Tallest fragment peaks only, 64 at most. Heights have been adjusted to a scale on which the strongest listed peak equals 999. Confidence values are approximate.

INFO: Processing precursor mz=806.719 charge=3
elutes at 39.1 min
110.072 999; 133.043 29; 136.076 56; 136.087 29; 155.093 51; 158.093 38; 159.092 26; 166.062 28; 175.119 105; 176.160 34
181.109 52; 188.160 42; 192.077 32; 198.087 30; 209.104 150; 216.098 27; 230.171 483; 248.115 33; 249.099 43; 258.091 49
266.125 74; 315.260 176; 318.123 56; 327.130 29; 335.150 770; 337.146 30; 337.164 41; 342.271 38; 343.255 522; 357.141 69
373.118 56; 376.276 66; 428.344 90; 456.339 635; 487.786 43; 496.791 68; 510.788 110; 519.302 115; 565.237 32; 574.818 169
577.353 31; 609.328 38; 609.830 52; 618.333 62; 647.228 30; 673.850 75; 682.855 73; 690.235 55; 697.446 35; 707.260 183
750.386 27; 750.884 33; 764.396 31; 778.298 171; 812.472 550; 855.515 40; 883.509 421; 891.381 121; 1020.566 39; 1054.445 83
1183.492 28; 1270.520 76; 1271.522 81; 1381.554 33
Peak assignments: y1 at 175.119; y2 at 335.150; y5 at 707.260; y6 at 778.298; y7 at 891.381; y8 at 1054.445; y9 at 1183.492; y10 at 1270.520; b1 at 343.255; b2 at 456.339; b5 at 697.446; b6 at 812.472; b7 at 883.509; b8 at 1020.566; b8²⁺ at 510.788; b9²⁺ at 574.818; b10²⁺ at 618.333; b11²⁺ at 682.855; y1-NH3 at 158.093; y2-NH3 at 318.123; y5-NH3 at 690.235; y11-NH3 at 1381.554; b10-H2O²⁺ at 609.328; b11-H2O²⁺ at 673.850; a1 at 315.260; a2 at 428.344; a7 at 855.515; internal-AH-CO at 181.109; internal-QS-H2O at 198.087; internal-AH at 209.104; internal-QS at 216.098; internal-PC(cam) at 258.091; internal-HQ at 266.125; internal-AHQ at 337.164; internal-PSGD at 357.141; internal-PC(cam)D at 373.118; internal-PSGDAH at 565.237; imm H at 110.072; imm C(cam) at 133.043; imm Y at 136.076; tag ion at 230.171; b10-H2O²⁺+i at 609.830; y10+i at 1271.522
Likeliest peptide: (tmt)-IIPSGDAHQSEYIAPC(cam)DC(cam)R
Match confidence: 0.99
Mods: a TMT 6/10/11-plex tag on the N-terminus, carbamidomethylation on C16 and carbamidomethylation on C18
Calculated monoisotopic mass: 2417.1307 Da
Share of listed intensity explained: 89%
Cleavages seen: 14 of 18
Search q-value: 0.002
Source protein: Xaa-Pro aminopeptidase 1 (Xpnpep1, Q6P1B1)
Residues: 31-49
Measured neutral mass: 2417.135 Da
Termini: one end was not made by the enzyme

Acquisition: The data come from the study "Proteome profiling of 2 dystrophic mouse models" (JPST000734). The analysed material came from Mus musculus. Sample conditions: strain: C57BL/6 background; material: tibialis anterior muscle; health: mixed: healthy and Duchenne muscular dystrophy models; time: 16 weeks of age; multiplexed genotypes: wild type, mdx, mdx52 (3 mice each); fraction: IEF fraction 44. Digested with trypsin. Peptides were fragmented with HCD and the spectra were recorded on Q Exactive.